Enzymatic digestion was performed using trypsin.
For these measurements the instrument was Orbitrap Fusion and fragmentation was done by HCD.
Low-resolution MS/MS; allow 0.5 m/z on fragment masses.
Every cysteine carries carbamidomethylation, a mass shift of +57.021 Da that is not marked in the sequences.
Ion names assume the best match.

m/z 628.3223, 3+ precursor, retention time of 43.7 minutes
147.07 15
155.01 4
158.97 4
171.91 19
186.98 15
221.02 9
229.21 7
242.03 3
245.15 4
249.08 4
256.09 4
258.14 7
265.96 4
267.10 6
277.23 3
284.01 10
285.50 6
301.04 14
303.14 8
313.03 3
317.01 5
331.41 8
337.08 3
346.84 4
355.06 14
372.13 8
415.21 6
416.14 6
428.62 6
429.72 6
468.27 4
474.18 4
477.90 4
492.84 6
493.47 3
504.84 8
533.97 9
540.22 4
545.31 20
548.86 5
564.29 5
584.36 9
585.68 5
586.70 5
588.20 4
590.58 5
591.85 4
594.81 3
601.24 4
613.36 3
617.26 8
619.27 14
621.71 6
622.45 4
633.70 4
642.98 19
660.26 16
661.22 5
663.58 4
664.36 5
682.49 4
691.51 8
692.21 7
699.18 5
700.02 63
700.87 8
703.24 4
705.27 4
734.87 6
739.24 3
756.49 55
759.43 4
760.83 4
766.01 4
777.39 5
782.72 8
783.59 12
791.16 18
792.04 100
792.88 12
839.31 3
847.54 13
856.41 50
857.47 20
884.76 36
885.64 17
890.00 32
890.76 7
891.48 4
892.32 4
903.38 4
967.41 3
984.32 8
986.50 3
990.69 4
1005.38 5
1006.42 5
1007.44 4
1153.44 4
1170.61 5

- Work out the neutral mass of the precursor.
  By the relation M = (m/z − 1.00728) × 3, M is 1881.945 Da.

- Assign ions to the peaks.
  - 147.07: y1 +K
- 303.14: y3 +GV
- 416.14: y4 +L
- 545.31: y5 +E
- 660.26: y6 +D
- 759.43: y7 +V
- 856.41: y8 +P
- 492.84: y9(2+) +K
- 1170.61: y11 +GE
- 642.98: y12(2+) +N
- 700.02: y13(2+) +N
- 756.49: y14(2+) +I
- 504.84: y14(3+)
- 792.04: y15(2+) +A
- 884.76: y17(2+) +GE
- 171.91: b2 +NG
- 301.04: b3 +E
- 372.13: b4 +A
- 791.16: b15(2+)
- 847.54: y16-H2O(2+)
- 155.01: b2-NH3
- 284.01: b3-NH3
- 355.06: b4-NH3
- 661.22: y6 isotope
- 857.47: y8 isotope

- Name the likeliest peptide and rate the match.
  1. NGEAINNGEKPVDELGVK, 0.99

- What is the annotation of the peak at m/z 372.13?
  Assignment for m/z 372.13: b4, i.e. the first 4 residues (NGEA), charge 1+.

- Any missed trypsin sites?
  None present.